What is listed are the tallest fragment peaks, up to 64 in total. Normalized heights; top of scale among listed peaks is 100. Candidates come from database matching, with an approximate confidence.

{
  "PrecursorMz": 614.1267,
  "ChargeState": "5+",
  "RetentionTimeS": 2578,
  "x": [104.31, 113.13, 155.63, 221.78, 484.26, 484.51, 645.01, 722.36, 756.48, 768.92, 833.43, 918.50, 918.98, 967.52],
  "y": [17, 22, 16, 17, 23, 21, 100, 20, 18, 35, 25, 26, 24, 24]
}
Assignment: LADFGAFVEIAPGIEGLIHVSEM[Oxidation]SHVRR - uncertain
Peak labels:
  645.01 y17+++
  722.36 b7
  768.92 y13++
  833.43 y14++
  918.50 y16++

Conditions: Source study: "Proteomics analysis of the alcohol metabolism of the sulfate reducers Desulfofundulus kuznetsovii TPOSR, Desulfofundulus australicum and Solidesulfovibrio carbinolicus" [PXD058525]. Experimental condition: material: cells; genotype: wild type; treatment: electron donor: ethanol; dose: 20 mM; medium: sulfate basal medium with cobalt and vitamin B12; time: mid-exponential phase. The protein sample was treated with trypsin for digestion. Acquisition details: instrument Orbitrap Exploris 480, fragmentation HCD.